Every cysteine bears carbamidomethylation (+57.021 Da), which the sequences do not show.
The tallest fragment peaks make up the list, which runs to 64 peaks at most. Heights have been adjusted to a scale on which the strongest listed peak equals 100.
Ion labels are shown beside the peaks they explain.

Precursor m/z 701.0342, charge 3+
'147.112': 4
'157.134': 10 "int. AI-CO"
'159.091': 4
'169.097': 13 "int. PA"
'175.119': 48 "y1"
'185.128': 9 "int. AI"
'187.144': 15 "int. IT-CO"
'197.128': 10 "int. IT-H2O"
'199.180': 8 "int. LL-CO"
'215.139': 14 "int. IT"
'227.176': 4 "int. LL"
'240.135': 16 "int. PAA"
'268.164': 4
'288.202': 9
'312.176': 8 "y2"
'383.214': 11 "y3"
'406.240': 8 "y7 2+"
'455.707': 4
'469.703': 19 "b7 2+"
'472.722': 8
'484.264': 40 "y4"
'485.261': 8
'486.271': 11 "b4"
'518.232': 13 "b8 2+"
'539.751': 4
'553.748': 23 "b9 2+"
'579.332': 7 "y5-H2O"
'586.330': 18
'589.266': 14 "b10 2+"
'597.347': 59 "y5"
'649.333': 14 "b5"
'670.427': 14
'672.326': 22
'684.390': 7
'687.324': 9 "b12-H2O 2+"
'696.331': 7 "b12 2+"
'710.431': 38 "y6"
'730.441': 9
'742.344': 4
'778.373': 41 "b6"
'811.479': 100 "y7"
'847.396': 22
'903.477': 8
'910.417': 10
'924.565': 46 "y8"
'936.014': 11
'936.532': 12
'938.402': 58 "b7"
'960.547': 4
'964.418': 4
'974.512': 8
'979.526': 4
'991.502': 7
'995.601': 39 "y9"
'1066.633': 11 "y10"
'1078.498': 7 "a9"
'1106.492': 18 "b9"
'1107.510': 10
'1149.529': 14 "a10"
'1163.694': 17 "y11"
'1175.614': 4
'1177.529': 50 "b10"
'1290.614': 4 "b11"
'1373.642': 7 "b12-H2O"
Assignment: SREIYECPAAITLLTAHR (0.99)
Modifications: only the fixed ones | Elemental formula: C91H149N27O28S | Mass error: +1.0 ppm | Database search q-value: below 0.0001 | From protein: Argininosuccinate synthase (argG, Q0RFB2) | Stretches of unproven order: S1-I4

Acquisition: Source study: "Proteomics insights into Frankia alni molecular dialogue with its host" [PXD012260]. Species of origin: Frankia alni ACN14a. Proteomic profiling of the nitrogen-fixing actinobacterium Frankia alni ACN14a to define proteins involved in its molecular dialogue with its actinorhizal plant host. Digestion protease: trypsin. The mass spectrometer was Q Exactive.